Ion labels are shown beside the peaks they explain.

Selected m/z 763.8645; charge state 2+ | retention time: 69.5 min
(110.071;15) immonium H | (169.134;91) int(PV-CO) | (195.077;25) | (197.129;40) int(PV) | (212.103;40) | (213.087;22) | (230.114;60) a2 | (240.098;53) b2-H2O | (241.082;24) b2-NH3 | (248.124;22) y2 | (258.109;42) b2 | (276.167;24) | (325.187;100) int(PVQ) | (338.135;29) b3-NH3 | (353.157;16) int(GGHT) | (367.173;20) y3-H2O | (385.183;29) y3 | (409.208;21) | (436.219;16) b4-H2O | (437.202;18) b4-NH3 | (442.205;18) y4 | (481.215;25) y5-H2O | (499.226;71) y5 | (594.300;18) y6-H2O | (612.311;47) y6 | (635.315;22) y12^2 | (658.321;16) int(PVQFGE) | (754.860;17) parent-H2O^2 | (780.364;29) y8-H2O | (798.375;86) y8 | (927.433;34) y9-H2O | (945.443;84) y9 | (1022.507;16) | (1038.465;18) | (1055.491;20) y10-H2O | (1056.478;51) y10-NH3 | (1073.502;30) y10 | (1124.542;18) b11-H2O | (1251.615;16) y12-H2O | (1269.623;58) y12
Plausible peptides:
* QEPVQFGEIGGHTQ [99%]
PTMs: none
Formula: C66H99N19O23
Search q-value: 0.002
Protein's organism: Homo sapiens
Precursor neutral mass: 1525.714 Da
Specificity: one end was not made by the enzyme

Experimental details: The sample was prepared from Homo sapiens. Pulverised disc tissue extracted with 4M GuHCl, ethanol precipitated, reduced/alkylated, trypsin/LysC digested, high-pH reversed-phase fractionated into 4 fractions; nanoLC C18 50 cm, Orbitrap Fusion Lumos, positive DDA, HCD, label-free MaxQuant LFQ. Experimental condition: material: intervertebral disc; extract: 4M guanidine hydrochloride extract, tryptic peptides; fraction: high pH reversed-phase fraction 2. Digest: trypsin. Setup: Orbitrap Fusion Lumos, HCD.